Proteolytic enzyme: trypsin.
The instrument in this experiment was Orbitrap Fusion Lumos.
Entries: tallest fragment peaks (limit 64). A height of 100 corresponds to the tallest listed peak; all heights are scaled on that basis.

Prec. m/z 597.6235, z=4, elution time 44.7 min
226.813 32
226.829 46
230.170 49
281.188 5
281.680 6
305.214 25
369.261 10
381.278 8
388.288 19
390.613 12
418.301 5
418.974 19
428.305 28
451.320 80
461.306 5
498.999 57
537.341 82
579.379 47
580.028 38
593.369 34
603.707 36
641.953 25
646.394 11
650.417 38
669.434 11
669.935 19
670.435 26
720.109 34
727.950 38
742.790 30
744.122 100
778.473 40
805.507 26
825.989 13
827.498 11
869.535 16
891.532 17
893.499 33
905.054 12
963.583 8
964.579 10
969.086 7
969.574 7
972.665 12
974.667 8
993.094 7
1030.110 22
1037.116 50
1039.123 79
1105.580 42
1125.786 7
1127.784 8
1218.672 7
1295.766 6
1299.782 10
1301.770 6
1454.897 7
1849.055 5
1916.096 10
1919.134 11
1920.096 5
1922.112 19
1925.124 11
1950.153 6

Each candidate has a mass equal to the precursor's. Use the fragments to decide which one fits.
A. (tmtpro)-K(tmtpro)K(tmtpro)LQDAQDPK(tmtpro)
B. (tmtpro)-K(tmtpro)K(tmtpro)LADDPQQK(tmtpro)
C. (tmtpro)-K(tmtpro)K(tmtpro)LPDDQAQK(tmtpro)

Final answer: C, (tmtpro)-K(tmtpro)K(tmtpro)LPDDQAQK(tmtpro). Looking at matched b and y ions, we get 10 for A, 13 for B and 21 for C.

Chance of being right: 99%
Assignments:
y1 +K(tmtpro): 451.320
y2 +Q: 579.379
y3 +A: 650.417
y4 +Q: 778.473
y5 +D: 893.499
y7 +PD: 1105.580
y8 +L: 1218.672
y9(2+) +K(tmtpro): 825.989
b1(2+) +(tmtpro)-K(tmtpro): 369.261
b2(3+) +K(tmtpro): 390.613
b3(2+) +L: 641.953
b3(3+): 428.305
b5(3+) +PD: 498.999
b6(2+) +D: 805.507
b6(3+): 537.341
b7(2+) +Q: 869.535
b7(3+): 580.028
b8(2+) +A: 905.054
b8(3+): 603.707
b9(2+) +Q: 969.086
b9(3+): 646.394
y2-NH3(2+): 281.680
parent-NH3(4+): 593.369
cleaved tag: 305.214